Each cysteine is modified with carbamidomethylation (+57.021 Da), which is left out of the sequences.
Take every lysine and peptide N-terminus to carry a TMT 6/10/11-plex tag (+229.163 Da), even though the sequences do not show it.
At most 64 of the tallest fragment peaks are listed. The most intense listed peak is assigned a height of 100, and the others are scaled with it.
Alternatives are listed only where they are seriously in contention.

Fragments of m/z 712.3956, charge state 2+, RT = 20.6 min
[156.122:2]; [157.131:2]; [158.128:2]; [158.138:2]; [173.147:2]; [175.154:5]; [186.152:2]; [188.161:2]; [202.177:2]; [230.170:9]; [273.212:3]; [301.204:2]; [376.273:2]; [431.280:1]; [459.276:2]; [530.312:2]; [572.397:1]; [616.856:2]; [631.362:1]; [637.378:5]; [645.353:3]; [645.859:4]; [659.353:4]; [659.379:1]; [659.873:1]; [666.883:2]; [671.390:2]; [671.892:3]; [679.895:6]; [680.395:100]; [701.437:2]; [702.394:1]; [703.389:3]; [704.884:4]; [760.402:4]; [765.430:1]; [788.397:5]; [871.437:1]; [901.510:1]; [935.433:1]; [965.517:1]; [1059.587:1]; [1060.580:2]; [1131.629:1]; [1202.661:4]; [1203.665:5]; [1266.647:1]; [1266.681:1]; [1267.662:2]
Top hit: AGTAEEM[Oxidation]LK
Probability correct: 90%
Other possibilities: none
Formula: C55[13C]8H108N12[15N]2O20S; Specificity: one end was not made by the enzyme
Peak labels: whole tag (230.170), a1 (273.212), b1 (301.204), y1 (376.273), a3 (431.280), b3 (459.276), b4 (530.312), y3-CH4SO (572.397), a5 (631.362), b5 (659.353), p-CH4SO 2+ (680.395), y4-CH4SO (701.437), p-H2O 2+ (703.389), a6 (760.402), y4 (765.430), b6 (788.397), b7-CH4SO (871.437), b7 (935.433), y6 (965.517), y8-CH4SO (1059.587)

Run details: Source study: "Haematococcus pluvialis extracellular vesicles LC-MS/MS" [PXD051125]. Sample details: organism: Haematococcus pluvialis; material: extracellular vesicles from culture medium; treatment: high light (350 µmol/m2/s) and sodium acetate (45 mM) stress; extract: exosome protein extraction kit, tryptic peptides; method: TMT labelling, HPLC fractionation, LC-MS/MS. For digestion, trypsin was used.